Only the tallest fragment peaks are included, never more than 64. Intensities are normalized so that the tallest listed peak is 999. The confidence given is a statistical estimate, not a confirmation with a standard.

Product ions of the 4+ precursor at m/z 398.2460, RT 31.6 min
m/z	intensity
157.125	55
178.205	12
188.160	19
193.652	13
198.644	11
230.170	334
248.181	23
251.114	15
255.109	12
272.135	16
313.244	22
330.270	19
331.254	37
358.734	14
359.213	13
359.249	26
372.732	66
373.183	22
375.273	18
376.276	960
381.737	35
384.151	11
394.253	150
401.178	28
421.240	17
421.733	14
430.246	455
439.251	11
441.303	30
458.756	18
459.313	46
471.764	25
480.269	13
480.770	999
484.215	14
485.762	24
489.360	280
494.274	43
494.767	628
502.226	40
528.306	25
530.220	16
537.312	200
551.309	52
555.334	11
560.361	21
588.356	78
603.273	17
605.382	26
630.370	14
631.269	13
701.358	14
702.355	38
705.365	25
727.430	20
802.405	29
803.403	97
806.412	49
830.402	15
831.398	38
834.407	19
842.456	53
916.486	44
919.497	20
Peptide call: [TMT6plex]-KTERDELLK[TMT6plex] (0.85); else K[TMT6plex]TERDELLK[TMT6plex] (0.10)
Mods: a TMT 6/10/11-plex tag on the N-terminus and a TMT 6/10/11-plex tag on K9; Elemental formula: C64[13C]8H126N16[15N]2O21; Theoretical neutral mass: 1588.9554 Da; Matched intensity: 58%; Bonds covered: 7 of 8; Organism: Mus musculus; Neutral mass: 1588.955 Da; Order not fixed by the main ion series: K1-T2
Annotation, taking the likeliest candidate: 230.17 [cleaved tag], 272.14 [int RD], 330.27 [a1], 359.25 [y1-17], 372.73 [b4(2+)], 376.28 [y1], 401.18 [int ERD], 421.24 [b5-18(2+)], 421.73 [b5-17(2+)], 430.25 [b5(2+)], 441.30 [b2-18], 459.31 [b2], 485.76 [b6-18(2+)], 489.36 [y2], 494.77 [b6(2+)], 502.23 [int TERD], 530.22 [int ERDE], 551.31 [b7(2+)], 560.36 [a3], 588.36 [b3], 727.43 [b4-17], 842.46 [b5-17]

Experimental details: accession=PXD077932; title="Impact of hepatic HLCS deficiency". Species: Mus musculus. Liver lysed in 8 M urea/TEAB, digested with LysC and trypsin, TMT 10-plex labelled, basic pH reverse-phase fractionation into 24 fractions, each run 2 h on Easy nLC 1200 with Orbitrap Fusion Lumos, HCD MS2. The sample: run type: fraction series; material: liver; genotype: Hlcs floxed; time: 24 h fasted; tmt mix: eGFP-injected control and iCre-injected Hlcs liver knockout; fraction: 17. Digestion protease: trypsin. Acquired on Orbitrap Fusion Lumos with HCD.